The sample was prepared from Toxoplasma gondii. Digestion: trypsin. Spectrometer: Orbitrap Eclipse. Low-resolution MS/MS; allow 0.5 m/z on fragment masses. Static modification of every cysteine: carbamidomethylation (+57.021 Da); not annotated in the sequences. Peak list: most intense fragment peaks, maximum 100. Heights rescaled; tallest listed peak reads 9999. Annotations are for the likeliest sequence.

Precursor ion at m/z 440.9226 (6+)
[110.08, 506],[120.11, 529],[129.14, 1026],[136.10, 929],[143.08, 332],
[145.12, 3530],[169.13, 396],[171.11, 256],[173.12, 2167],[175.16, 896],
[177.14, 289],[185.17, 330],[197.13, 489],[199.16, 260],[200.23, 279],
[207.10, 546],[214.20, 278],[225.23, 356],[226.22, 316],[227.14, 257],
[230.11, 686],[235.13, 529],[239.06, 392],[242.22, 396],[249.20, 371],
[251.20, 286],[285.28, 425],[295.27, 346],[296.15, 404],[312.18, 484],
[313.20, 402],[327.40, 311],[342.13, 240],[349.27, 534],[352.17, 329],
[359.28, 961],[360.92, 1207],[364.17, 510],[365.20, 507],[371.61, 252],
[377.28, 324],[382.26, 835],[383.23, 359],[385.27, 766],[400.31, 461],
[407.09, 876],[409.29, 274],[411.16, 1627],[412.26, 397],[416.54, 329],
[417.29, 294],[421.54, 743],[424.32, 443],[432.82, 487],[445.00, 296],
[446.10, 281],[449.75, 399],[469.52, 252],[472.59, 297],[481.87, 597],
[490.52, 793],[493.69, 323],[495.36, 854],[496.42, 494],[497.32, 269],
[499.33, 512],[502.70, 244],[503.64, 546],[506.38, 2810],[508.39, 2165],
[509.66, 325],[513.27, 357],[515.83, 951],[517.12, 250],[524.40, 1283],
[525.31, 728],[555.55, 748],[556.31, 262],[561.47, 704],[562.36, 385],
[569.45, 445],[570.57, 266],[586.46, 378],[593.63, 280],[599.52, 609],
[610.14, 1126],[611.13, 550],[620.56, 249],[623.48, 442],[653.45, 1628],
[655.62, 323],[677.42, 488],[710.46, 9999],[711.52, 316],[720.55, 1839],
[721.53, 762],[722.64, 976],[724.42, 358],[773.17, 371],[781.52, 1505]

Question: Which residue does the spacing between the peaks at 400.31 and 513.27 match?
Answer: Gap 112.96: leucine or isoleucine (L/I), residue mass 113.08.

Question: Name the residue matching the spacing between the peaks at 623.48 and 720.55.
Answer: The gap is 97.07, which matches proline (P), residue mass 97.05.

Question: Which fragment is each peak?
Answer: 710.46: y19^3, 506.38: y4-H2O, 720.55: y6, 653.45: y17^3, 411.16: y3, 524.40: y4, 360.92: y6^2, 610.14: y11^2, 722.64: y13^2, 515.83: y14^3, 136.10: immonium Y, 175.16: y1, 495.36: b5-H2O, 382.26: b4-H2O, 721.53: y6+i, 110.08: immonium H, 400.31: b4, 623.48: y5, 412.26: y3+i, 242.22: b2, 513.27: b5

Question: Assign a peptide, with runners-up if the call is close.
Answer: QLASIVAYLHTPKPESGKPVIVHR
Confidence: very strong

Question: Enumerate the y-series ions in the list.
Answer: y1, y3, y4, y5, y6, y11, y13, y14, y17 and y19.